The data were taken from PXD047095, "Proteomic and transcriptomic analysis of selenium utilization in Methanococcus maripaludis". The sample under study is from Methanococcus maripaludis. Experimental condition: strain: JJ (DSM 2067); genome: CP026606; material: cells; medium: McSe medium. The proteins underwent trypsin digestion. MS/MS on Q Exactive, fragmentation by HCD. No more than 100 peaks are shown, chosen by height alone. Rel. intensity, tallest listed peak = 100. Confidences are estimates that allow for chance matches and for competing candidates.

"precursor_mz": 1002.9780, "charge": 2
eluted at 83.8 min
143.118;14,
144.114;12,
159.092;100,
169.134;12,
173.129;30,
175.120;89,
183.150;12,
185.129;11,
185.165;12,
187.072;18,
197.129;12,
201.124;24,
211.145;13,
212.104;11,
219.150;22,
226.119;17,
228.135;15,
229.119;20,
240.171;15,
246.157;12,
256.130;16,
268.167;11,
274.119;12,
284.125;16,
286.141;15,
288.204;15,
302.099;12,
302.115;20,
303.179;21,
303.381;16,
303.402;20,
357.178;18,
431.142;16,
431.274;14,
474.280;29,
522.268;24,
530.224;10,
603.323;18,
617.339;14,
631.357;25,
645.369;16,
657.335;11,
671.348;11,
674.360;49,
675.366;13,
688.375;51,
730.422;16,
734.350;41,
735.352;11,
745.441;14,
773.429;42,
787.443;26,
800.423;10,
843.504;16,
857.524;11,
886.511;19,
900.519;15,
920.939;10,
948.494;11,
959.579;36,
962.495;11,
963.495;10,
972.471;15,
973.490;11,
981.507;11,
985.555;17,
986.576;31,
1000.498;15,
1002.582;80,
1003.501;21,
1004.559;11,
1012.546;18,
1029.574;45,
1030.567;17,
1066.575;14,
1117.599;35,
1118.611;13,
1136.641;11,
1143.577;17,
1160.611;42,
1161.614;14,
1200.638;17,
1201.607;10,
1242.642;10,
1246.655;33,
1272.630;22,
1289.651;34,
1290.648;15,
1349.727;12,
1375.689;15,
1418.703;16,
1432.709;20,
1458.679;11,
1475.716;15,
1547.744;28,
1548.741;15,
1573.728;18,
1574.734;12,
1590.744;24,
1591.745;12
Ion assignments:
* 159.092 = imm W
* 175.120 = y1
* 201.124 = a2
* 229.119 = b2
* 302.099 = internal DGE
* 303.179 = y2
* 357.178 = internal VAE[Carbamidomethyl]
* 431.142 = internal DGEE
* 431.274 = y3
* 530.224 = b4
* 617.339 = y4
* 671.348 = y5-17
* 688.375 = y5
* 787.443 = y6
* 900.519 = y7
* 1012.546 = y8-17
* 1029.574 = y8
* 1143.577 = y9-17
* 1160.611 = y9
* 1161.614 = y9 iso1
* 1272.630 = y10-17
* 1289.651 = y10
* 1290.648 = y10 iso1
* 1418.703 = y11
* 1458.679 = y12-17
* 1475.716 = y12
* 1573.728 = y13-17
* 1574.734 = y13-17 iso1
* 1590.744 = y13
* 1591.745 = y13 iso1
Possible identities:
- IDWDGEEMELVAE[Carbamidomethyl]KQR, 0.90
Molecular formula: C85H133N23O31S; Calculated mass: 2003.9259 Da; Mass error: +7.8 ppm; Matched intensity: 37%; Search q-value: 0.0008; Precursor neutral mass: 2003.941 Da; Residues whose order the peaks leave open: I1-D2